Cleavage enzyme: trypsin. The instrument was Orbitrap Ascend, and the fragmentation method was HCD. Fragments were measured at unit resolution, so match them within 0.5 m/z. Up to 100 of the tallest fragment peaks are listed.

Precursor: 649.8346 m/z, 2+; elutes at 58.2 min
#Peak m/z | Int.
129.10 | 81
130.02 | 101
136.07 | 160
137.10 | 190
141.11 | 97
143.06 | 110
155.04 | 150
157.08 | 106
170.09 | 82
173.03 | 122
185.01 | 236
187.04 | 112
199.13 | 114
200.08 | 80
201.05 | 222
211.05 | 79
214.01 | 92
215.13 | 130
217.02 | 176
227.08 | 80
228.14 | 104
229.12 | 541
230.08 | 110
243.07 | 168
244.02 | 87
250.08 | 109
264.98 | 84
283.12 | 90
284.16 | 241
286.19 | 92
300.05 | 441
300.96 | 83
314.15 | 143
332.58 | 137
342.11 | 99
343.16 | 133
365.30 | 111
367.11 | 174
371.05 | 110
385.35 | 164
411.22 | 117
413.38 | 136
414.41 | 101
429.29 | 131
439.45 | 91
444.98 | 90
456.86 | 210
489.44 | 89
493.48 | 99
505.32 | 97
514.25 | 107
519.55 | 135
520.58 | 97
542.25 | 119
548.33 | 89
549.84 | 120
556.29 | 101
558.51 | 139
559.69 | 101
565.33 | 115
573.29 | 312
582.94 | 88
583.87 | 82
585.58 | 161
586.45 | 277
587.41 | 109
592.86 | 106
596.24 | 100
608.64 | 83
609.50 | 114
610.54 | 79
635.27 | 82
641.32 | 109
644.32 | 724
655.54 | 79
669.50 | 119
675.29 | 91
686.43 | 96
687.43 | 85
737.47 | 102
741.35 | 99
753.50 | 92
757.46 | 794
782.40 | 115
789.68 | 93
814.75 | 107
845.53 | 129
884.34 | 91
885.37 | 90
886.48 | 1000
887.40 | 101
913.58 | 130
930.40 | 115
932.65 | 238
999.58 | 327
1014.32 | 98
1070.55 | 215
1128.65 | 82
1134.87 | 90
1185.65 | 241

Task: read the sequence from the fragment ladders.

Precursor m/z = 649.8346, charge = 2+, neutral mass = 1297.655 Da.

y series, C-terminal residue first, counted from water plus a proton (19.018):
y? 185.01: +165.99 = a gap (residues unknown)
y? 284.16: +99.15 = V
y? 573.29: +289.13 = a gap that fits C(+57.02) + E (order open)
y? 644.32: +71.03 = A
y? 757.46: +113.14 = L/I
y? 886.48: +129.02 = E
y? 999.58: +113.10 = L/I
y? 1070.55: +70.97 = A
y? 1185.65: +115.10 = D
Going from the last y ion to the whole peptide (MH+): 113.01 = L/I

The b ions, taken from the N-terminus, build up from a proton (1.007):
b2 229.12: +228.11 = a gap that fits D + L/I, or E + V, or M + P, or N + N (order open)
b3 300.05: +70.93 = A
b5 542.25: +242.20 = a gap that fits E + L/I, or K/Q + N (order open)
b6 655.54: +113.29 = L/I

The steps fix LDALELA[289.13]V[165.99], where a mass stands for residues that they leave open. Read L as L or I.

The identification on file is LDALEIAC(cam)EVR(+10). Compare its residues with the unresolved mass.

Gap 289.13 -> C(cam)E (289.073)
Gap 165.99 -> R(+10) (166.109)
Its calculated mass is 1297.658 Da, and the precursor gives 1297.655.

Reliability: 99%
Fragment assignments:
ion	m/z
y1	185.01
y2	284.16
y4	573.29
y5	644.32
y6	757.46
y7	886.48
y8	999.58
y9	1070.55
y10	1185.65
b2	229.12
b3	300.05
b5	542.25
b6	655.54
y4-NH3	556.29
b2-H2O	211.05
a2	201.05
y3 or b4	413.38
y7 13C	887.40